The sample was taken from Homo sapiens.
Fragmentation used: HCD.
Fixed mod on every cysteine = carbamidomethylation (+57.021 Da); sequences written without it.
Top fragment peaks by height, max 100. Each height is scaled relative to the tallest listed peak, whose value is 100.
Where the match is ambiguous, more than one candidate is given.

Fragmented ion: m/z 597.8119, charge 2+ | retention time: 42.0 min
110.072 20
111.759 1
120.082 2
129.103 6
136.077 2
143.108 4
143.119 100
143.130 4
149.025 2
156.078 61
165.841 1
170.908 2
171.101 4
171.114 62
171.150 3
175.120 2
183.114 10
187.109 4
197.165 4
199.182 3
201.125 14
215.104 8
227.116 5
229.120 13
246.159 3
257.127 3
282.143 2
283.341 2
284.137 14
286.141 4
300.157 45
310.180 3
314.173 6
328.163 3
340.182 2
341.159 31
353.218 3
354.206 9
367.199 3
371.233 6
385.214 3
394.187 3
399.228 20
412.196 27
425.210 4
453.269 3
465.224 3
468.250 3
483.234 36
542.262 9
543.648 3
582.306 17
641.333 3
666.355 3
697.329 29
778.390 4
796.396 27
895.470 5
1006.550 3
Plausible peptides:
1. GIEVVDVAAGGAH - 0.99
Mods: none; Formula: C51H83N15O18; Theoretical neutral mass: 1193.6041 Da; Precursor error: +4.3 ppm; Bond coverage: 11 of 12; From protein: E3 ubiquitin-protein ligase HERC2 (HERC2, O95714); Position in protein: 4090-4102; Taxon: Homo sapiens
Matched peaks:
110.072 → H immonium
143.119 → a2
156.078 → y1
171.114 → b2
187.109 → int. VD-CO
201.125 → int. EV-CO
215.104 → int. VD
227.116 → y2
229.120 → int. EV
257.127 → int. AAGG
282.143 → b3-H2O
284.137 → y3
286.141 → int. DVA
300.157 → b3
314.173 → int. VVD
341.159 → y4
371.233 → a4
385.214 → int. VDVA
399.228 → b4
412.196 → y5
483.234 → y6
582.306 → y7
697.329 → y8
778.390 → y9-H2O
796.396 → y9
895.470 → y10